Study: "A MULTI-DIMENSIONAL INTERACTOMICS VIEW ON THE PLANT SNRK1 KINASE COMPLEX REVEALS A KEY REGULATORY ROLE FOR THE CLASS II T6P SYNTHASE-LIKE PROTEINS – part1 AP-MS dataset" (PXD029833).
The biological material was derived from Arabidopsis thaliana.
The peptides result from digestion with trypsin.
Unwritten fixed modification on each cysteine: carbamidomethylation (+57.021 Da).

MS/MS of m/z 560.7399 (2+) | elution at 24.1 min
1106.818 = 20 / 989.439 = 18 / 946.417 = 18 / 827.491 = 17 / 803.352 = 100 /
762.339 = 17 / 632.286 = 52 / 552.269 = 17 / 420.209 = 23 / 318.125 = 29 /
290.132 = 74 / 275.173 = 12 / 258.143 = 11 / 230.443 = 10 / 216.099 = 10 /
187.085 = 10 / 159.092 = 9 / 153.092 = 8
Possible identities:
* MWGNPDSGEK (confidence 90%)
Mods: none
Theoretical neutral mass: 1119.4655 Da
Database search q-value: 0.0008
Observed mass: 1119.465 Da
Peak assignments: 159.092 = immonium W, 258.143 = y_2-H2O, 290.132 = a_2, 318.125 = b_2, 420.209 = y_4, 632.286 = y_6, 803.352 = y_8, 989.439 = y_9